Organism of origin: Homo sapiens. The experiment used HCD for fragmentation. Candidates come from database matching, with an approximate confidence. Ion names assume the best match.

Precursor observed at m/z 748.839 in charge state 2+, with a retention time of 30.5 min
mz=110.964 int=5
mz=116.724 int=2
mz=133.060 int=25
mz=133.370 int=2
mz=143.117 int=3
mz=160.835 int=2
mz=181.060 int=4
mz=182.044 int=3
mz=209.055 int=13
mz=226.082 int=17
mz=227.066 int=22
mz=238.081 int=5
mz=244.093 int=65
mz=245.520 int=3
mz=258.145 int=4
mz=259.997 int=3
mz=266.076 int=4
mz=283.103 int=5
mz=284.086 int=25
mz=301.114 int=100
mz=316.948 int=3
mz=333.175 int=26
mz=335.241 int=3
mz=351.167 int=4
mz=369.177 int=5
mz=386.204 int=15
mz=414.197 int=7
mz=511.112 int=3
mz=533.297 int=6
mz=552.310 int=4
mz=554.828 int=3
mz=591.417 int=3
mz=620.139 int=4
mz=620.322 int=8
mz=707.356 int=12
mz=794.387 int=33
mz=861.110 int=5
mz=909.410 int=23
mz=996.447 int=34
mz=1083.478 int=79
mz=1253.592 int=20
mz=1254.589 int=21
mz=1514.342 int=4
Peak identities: 226.082 b2-H2O | 227.066 b2-NH3 | 244.093 b2 | 258.145 y2-H2O | 283.103 b3-H2O | 284.086 b3-NH3 | 301.114 b3 | 333.175 y3 | 386.204 a4 | 414.197 b4 | 533.297 y5 | 620.322 y6 | 707.356 y7 | 794.387 y8 | 909.410 y9 | 996.447 y10 | 1083.478 y11 | 1253.592 y13 | 1254.589 y13 iso1
Best candidate: DQGLSSDSSSSLGEK
Conf.: almost certain, 99%
Molecular formula: C58H97N17O29 | Calculated monoisotopic mass: 1495.6638 Da | From protein: Intron Large complex component GCFC2 (GCFC2, P16383) | Location: 112-126 | Species: Homo sapiens | Neutral mass: 1495.663 Da | Order not shown by the fragments: D1-Q2, S11-L12, G13-K15